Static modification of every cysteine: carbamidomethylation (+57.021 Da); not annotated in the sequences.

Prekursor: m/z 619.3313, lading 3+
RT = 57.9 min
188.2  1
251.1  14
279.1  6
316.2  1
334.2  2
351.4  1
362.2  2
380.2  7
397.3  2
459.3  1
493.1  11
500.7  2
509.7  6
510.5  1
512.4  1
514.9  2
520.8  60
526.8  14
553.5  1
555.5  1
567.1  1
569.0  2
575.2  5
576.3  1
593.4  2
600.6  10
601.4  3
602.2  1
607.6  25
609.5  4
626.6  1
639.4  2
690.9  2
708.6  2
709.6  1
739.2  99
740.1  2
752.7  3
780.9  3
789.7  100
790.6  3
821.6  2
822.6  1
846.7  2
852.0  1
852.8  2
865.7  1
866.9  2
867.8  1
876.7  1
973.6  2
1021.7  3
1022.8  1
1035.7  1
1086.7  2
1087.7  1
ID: DYTPQEVSAIILEHLK
Confidence: 0.99
Other candidates: none found
Calculated mass: 1854.9727 Da | Share of listed intensity explained: 77% | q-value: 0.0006 | Organism: Bacillus subtilis | Measured neutral mass: 1854.972 Da | Order not fixed by the main ion series: D1-Y2, P4-I10, L12-K16
Assignments:
y5 639.4
y6 752.7
y13 2+ 739.2
y13 3+ 493.1
y14 2+ 789.7
y14 3+ 526.8
b2 279.1
b3 380.2
b11 2+ 609.5
y14-H2O 3+ 520.8
b3-H2O 362.2
b11-H2O 2+ 600.6
a2 251.1

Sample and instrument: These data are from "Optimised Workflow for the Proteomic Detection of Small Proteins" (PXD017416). The sample material stems from Bacillus subtilis subsp. subtilis str. 168. Sample details: strain: 168 trp+; material: cells (intracellular proteins); extract: Lys-C digest; method: LTQ Orbitrap Elite, CID. Spectra were acquired by CID fragmentation. Fragments were measured at unit resolution, so match them within 0.5 m/z.